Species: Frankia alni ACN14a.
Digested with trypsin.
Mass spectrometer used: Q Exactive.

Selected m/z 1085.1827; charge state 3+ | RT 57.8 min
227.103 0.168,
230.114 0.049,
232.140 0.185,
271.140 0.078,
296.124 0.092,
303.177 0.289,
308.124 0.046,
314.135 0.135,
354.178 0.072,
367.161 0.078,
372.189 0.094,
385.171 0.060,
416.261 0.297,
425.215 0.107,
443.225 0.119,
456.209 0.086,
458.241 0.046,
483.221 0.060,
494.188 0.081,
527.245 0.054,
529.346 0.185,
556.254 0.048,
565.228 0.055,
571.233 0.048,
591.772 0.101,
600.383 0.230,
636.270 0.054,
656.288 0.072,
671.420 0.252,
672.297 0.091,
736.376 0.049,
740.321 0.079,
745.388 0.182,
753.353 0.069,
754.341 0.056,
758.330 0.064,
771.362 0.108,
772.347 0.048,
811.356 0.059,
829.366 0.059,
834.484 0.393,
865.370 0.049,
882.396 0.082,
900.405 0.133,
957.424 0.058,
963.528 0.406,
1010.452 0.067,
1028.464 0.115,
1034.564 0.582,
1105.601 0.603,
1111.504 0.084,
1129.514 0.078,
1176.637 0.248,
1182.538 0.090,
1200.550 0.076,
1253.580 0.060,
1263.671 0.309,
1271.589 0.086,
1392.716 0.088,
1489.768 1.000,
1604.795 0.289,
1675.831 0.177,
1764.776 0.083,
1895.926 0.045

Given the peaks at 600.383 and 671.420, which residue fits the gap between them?
A residue mass of 71.037, that of alanine (A), matches the observed gap of 71.037.

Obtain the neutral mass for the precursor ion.
Multiplying (m/z − 1.00728) by 3 gives a neutral mass of 3252.526 Da.

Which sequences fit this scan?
{"AAQTAGGDVEGATAASGYADPESAAAEYAALLAGR": "very strong, 99%"}

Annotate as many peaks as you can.
232.140 y2 | 303.177 y3 | 416.261 y4 | 529.346 y5 | 600.383 y6 | 671.420 y7 | 834.484 y8 | 963.528 y9 | 1034.564 y10 | 1105.601 y11 | 1176.637 y12 | 1263.671 y13 | 1392.716 y14 | 1489.768 y15 | 745.388 y15++ | 1604.795 y16 | 1675.831 y17 | 1895.926 y19 | 271.140 b3 | 372.189 b4 | 443.225 b5 | 672.297 b8 | 771.362 b9 | 900.405 b10 | 957.424 b11 | 1028.464 b12 | 1129.514 b13 | 1200.550 b14 | 1271.589 b15 | 1764.776 b20 | 736.376 y15-H2O++ | 354.178 b4-H2O | 425.215 b5-H2O | 483.221 b6-NH3 | 753.353 b9-H2O | 754.341 b9-NH3 | 882.396 b10-H2O | 1010.452 b12-H2O | 1111.504 b13-H2O | 1182.538 b14-H2O | 1253.580 b15-H2O | 227.103 PE internal | 230.114 QT internal | 296.124 PES-H2O internal | 308.124 SGY internal | 314.135 PES internal | 385.171 PESA internal | 456.209 PESAA internal | 527.245 PESAAA internal

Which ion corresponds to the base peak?
m/z 1489.768 is y15: the last 15 residues (PESAAAEYAALLAGR), charge 1+.